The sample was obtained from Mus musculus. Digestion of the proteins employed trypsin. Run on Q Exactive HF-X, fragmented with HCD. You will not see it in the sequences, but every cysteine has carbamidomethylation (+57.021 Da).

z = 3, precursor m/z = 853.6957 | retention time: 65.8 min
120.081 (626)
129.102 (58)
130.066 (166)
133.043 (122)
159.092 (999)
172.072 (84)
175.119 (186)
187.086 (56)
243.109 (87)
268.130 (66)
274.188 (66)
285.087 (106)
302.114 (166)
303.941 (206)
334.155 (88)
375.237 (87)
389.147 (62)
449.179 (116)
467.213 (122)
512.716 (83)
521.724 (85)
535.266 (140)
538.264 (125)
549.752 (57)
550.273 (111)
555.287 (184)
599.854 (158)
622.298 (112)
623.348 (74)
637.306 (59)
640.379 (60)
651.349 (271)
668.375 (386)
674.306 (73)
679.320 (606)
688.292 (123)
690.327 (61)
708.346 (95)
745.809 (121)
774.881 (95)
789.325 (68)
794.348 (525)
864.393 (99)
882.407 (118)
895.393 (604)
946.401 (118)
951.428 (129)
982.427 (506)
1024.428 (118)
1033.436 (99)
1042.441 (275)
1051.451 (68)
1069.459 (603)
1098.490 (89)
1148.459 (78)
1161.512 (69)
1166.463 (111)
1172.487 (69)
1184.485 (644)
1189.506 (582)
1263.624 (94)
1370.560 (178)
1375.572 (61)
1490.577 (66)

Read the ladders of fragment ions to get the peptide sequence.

Precursor m/z 853.6957, charge 3+, neutral mass 2558.065 Da.

y series, read from the C-terminus, starting from water plus a proton (19.018):
y1 175.119: +156.101 = R
y2 274.188: +99.069 = V
y3 375.237: +101.049 = T
y4 535.266: +160.029 = C(+57.02)
y5 622.298: +87.032 = S
y6 679.320: +57.022 = G
y7 794.348: +115.028 = D
y8 895.393: +101.045 = T
y9 982.427: +87.034 = S
y10 1069.459: +87.032 = S
y11 1184.485: +115.026 = D
y12 1370.560: +186.075 = W
From: last y ion; to: whole peptide (MH+); difference: 1188.51 = an open gap

b ladder from the N-terminus, baseline proton = 1.007:
b2 172.072: +171.065 = maybe G + N; order not shown
b3 243.109: +71.037 = A
b ion 550.273: +307.164 = an open gap
b ion 637.306: +87.033 = S
b ion 708.346: +71.040 = A
b ion 882.407: +174.061 = maybe S + S
b ion 1042.441: +160.034 = C(+57.02)
b ion 1189.506: +147.065 = F

That gives [171.065 Da]A[307.164 Da]SA[174.061 Da]CFWDSSTDGSCTVR; these steps do not settle the rest.

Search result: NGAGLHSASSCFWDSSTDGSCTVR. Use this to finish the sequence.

The gap of 171.065 is NG, calculated 171.064.
The gap of 307.164 is GLH, calculated 307.164.
The gap of 174.061 is SS, calculated 174.064.
Its calculated mass is 2558.055 Da, and the precursor gives 2558.065.

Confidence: 0.99
Fragment annotation: y1 175.119, y2 274.188, y3 375.237, y4 535.266, y5 622.298, y6 679.320, y7 794.348, y8 895.393, y9 982.427, y10 1069.459, y11 1184.485, y12 1370.560, b2 172.072, b3 243.109, b6 550.273, b7 637.306, b8 708.346, b10 882.407, b11 1042.441, b11 2+ 521.724, b12 1189.506, b13 2+ 688.292, b14 2+ 745.809, b15 2+ 789.325, y10-H2O 1051.451, b8-H2O 690.327, b10-H2O 864.393, b11-H2O 1024.428, b11-H2O 2+ 512.716, b12-NH3 1172.487, a12 1161.512, int WD 302.114, int FW 334.155, int WDS 389.147, int FWD 449.179, F immonium 120.081, C(cam) immonium 133.043, W immonium 159.092